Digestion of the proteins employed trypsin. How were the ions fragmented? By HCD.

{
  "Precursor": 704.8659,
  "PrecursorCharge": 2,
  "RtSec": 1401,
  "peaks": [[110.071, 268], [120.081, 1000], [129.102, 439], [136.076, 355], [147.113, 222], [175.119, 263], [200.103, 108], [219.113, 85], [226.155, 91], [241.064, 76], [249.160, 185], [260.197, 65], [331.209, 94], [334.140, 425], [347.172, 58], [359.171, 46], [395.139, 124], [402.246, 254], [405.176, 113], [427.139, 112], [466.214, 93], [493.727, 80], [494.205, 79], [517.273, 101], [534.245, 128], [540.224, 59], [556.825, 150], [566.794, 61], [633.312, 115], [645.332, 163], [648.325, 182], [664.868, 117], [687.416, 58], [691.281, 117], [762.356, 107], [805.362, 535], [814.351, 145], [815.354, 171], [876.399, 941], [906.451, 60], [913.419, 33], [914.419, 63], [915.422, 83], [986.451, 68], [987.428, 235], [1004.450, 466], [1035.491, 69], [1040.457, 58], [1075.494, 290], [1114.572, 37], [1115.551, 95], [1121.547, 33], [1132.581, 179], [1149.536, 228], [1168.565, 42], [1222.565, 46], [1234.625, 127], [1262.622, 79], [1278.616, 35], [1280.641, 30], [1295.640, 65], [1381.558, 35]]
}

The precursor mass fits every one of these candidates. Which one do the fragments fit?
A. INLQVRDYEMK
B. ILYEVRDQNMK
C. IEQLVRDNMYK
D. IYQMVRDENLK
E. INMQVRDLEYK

D fits best.

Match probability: 0.99
Assignments:
129.102  y1-H2O
136.076  immonium Y
147.113  y1
249.160  a2
260.197  y2
566.794  y9++
648.325  y10++
906.451  b7
1035.491  b8
1114.572  y9-H2O
1115.551  y9-NH3
1121.547  a9
1132.581  y9
1149.536  b9
1234.625  a10
1262.622  b10
1278.616  y10-NH3
1295.640  y10